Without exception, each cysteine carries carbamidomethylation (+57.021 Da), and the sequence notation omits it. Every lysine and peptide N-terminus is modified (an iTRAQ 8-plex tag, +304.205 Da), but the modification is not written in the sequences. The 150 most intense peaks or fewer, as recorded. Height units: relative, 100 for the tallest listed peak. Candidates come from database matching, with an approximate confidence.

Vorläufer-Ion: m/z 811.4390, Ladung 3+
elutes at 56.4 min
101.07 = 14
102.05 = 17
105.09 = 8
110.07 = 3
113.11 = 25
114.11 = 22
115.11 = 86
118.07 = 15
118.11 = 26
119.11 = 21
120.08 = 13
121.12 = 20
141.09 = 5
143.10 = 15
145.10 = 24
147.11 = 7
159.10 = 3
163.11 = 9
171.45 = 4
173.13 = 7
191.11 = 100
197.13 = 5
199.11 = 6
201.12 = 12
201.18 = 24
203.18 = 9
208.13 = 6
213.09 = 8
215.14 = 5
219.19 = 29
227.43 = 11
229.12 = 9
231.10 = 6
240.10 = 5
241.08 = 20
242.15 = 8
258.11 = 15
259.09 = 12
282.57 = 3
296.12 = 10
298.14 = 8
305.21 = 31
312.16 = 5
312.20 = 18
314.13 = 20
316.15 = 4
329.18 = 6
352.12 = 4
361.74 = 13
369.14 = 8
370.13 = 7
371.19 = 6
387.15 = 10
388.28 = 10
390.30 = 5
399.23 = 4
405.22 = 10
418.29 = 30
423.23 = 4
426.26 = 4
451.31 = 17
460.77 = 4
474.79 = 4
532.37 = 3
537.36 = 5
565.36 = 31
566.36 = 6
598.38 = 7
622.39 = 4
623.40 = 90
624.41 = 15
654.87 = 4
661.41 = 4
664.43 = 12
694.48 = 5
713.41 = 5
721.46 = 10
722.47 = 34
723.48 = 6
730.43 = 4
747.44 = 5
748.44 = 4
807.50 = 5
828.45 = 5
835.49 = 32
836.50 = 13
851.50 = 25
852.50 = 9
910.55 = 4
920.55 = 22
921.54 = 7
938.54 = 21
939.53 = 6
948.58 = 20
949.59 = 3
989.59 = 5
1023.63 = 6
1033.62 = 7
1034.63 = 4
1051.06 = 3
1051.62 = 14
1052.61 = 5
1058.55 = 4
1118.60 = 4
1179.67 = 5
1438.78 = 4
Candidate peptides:
#1 LFVGNLPTDITEDDFK [99%]
Modified residues: only the fixed ones
Formula: C97[13C]14H174N24[15N]2O34
Calculated mass: 2431.3096 Da
Precursor mass error: -5.9 ppm
Intensity explained: 31%
Order taken from the database: P7-I10, T11-E12
Labelled peaks: y1 at 451.31; y2 at 598.38; y3 at 713.41; y4 at 828.45; y6 at 1058.55; b1 at 418.29; b2 at 565.36; b3 at 664.43; b4 at 721.46; b5 at 835.49; b6 at 948.58; a1 at 390.30; a2 at 537.36; a5 at 807.50; E immonium at 102.05; reporter at 113.11; reporter at 114.11; reporter at 115.11; reporter at 118.11; reporter at 119.11; reporter at 121.12; b2 13C at 566.36; b5 13C at 836.50; b6 13C at 949.59

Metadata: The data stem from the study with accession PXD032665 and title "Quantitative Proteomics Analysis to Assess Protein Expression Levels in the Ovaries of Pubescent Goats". The sample under study is from Capra hircus. The sample: strain: Anhui white goat; material: ovary; itraq mix: prepubertal and pubertal ovaries. The digesting enzyme was trypsin. Instrument used: Q Exactive HF.